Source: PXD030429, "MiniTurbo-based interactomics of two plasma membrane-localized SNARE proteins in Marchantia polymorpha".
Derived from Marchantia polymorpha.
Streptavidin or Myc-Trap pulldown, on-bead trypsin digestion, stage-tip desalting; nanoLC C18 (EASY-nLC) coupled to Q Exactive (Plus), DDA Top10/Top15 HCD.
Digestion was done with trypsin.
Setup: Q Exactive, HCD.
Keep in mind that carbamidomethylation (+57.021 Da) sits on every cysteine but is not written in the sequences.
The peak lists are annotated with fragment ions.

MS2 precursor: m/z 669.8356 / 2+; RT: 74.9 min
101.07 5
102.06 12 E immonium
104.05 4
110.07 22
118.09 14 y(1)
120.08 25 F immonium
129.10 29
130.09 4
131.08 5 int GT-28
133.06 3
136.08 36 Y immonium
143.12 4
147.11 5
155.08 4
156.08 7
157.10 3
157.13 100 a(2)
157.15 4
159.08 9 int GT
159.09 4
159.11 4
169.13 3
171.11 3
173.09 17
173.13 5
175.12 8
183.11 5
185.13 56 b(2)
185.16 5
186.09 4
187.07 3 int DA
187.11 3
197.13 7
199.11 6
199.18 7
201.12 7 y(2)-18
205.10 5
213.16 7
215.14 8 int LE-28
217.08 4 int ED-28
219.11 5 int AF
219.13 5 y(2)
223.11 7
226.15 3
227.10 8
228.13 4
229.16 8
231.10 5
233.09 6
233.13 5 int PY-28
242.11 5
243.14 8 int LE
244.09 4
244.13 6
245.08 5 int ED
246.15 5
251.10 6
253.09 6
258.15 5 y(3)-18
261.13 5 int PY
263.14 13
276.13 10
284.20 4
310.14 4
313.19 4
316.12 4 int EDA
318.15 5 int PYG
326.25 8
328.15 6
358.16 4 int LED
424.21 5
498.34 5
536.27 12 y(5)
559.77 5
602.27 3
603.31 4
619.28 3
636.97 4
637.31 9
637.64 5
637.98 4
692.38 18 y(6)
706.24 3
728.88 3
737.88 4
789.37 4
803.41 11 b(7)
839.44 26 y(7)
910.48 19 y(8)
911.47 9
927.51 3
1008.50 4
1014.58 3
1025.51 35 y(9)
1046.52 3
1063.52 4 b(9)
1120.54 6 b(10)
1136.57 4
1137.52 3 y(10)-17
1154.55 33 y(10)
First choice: ALEDAFRPYGTV, 99%
Modifications: none | Calculated mass: 1337.6616 Da | Precursor mass error: -3.7 ppm | Intensity explained: 56% | Observed mass: 1337.657 Da